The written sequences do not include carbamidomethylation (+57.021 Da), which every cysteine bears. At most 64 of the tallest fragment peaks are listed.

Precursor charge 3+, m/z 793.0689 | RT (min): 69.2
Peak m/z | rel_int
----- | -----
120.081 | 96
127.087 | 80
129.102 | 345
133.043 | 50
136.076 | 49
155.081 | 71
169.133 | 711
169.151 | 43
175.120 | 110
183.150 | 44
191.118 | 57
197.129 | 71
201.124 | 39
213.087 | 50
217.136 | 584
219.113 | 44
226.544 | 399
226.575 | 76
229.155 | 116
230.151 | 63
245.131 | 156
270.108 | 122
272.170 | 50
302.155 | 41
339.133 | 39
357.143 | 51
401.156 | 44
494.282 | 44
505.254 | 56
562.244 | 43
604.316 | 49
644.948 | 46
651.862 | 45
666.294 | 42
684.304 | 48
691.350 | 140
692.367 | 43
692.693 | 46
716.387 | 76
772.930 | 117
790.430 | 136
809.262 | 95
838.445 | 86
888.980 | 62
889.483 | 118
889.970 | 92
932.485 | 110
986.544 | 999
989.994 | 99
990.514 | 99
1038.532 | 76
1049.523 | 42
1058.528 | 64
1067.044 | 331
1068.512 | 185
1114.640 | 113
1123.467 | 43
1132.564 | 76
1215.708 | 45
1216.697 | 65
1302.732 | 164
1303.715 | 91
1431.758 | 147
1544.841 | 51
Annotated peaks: [(127.087, "GP-CO internal"), (133.043, "immonium C(cam)"), (155.081, "GP internal"), (169.133, "PV-CO internal"), (175.120, "y1"), (197.129, "PV internal"), (213.087, "PD internal"), (217.136, "a2"), (230.151, "TK internal"), (245.131, "b2"), (270.108, "GPD internal"), (302.155, "b3"), (357.143, "GPDS internal"), (505.254, "y4"), (604.316, "y5"), (651.862, "y12 2+"), (684.304, "b7-H2O"), (691.350, "y6"), (716.387, "y13 2+"), (772.930, "y14 2+"), (790.430, "y7"), (838.445, "y15 2+"), (888.980, "y16 2+"), (889.483, "y8"), (932.485, "y17 2+"), (986.544, "y9"), (989.994, "y18 2+"), (1038.532, "y19 2+"), (1058.528, "y20-NH3 2+"), (1067.044, "y20 2+"), (1114.640, "y10"), (1132.564, "y21 2+"), (1215.708, "y11"), (1302.732, "y12"), (1431.758, "y13"), (1544.841, "y14")]
Peptide call: LMGPDSTMIESTKPVVSVCAVR (prob. 99%)
Chemical formula: C100H173N27O33S3; Intensity explained: 69%; Backbone bonds with an ion: 19 of 21; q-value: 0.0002; From protein: GTPase (CBS1_02390, A0ABX5QQP5); Protein positions: 110-131; Species: Fervidobacterium changbaicum; Residues whose order the peaks leave open: C19-V21

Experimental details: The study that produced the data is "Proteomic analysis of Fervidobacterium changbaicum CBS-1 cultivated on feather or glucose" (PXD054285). Taxon: Fervidobacterium changbaicum. Sample details: strain: CBS-1; genome: CP026721. Digestion protease: trypsin. Recorded on Orbitrap Exploris 480.